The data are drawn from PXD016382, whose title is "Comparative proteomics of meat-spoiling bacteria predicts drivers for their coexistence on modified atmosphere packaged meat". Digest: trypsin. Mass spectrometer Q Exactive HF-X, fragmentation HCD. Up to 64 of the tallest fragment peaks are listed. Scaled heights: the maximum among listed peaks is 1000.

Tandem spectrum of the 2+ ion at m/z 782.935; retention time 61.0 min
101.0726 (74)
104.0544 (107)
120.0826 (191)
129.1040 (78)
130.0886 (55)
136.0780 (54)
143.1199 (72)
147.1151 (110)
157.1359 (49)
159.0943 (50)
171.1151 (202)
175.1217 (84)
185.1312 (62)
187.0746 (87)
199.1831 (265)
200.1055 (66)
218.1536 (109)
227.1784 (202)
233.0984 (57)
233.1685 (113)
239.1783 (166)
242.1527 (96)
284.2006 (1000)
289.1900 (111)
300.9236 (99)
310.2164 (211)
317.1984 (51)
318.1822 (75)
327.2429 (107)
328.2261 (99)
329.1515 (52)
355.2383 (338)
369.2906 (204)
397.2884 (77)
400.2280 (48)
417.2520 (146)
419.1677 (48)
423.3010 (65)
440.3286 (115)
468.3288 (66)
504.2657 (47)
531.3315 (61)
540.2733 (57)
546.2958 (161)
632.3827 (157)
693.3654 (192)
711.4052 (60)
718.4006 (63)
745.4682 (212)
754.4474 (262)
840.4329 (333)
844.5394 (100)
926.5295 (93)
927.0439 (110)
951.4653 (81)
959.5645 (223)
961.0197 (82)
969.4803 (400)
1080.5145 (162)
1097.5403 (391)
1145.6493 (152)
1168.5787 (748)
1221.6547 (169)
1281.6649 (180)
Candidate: LGLLAQEFFEQAAK
Conf.: secure, 99%
Modified residues: none | Calculated mass: 1563.8297 Da | Precursor neutral mass: 1563.855 Da
Fragment matches:
101.0726 (74) Imm-Q
104.0544 (107) ?
120.0826 (191) Imm-F
129.1040 (78) y1-H2O
130.0886 (55) y1-NH3
136.0780 (54) ?
143.1199 (72) a2
147.1151 (110) y1
157.1359 (49) LA-CO internal
159.0943 (50) ?
171.1151 (202) b2
175.1217 (84) ?
185.1312 (62) LA internal
187.0746 (87) ?
199.1831 (265) ?
200.1055 (66) AQ internal
218.1536 (109) y2
227.1784 (202) ?
233.0984 (57) ?
233.1685 (113) ?
239.1783 (166) ?
242.1527 (96) ?
284.2006 (1000) b3
289.1900 (111) y3
300.9236 (99) ?
310.2164 (211) ?
317.1984 (51) ?
318.1822 (75) ?
327.2429 (107) ?
328.2261 (99) ?
329.1515 (52) AQE internal
355.2383 (338) GLLA internal
369.2906 (204) a4
397.2884 (77) b4
400.2280 (48) y4-NH3
417.2520 (146) y4
419.1677 (48) ?
423.3010 (65) ?
440.3286 (115) a5
468.3288 (66) b5
504.2657 (47) ?
531.3315 (61) ?
540.2733 (57) y9-H2O++
546.2958 (161) y5
632.3827 (157) ?
693.3654 (192) y6
711.4052 (60) ?
718.4006 (63) ?
745.4682 (212) ?
754.4474 (262) ?
840.4329 (333) y7
844.5394 (100) ?
926.5295 (93) ?
927.0439 (110) ?
951.4653 (81) y8-H2O
959.5645 (223) ?
961.0197 (82) ?
969.4803 (400) y8
1080.5145 (162) y9-NH3
1097.5403 (391) y9
1145.6493 (152) ?
1168.5787 (748) y10
1221.6547 (169) ?
1281.6649 (180) y11
Further peaks fit a co-eluting peptide: LITVPTVSTTIPHDVLGVWGGGK/3 at m/z 783.12, with 227.18 b2; 318.18 y4; 328.23 b3; 504.27 y5; 1221.65 y12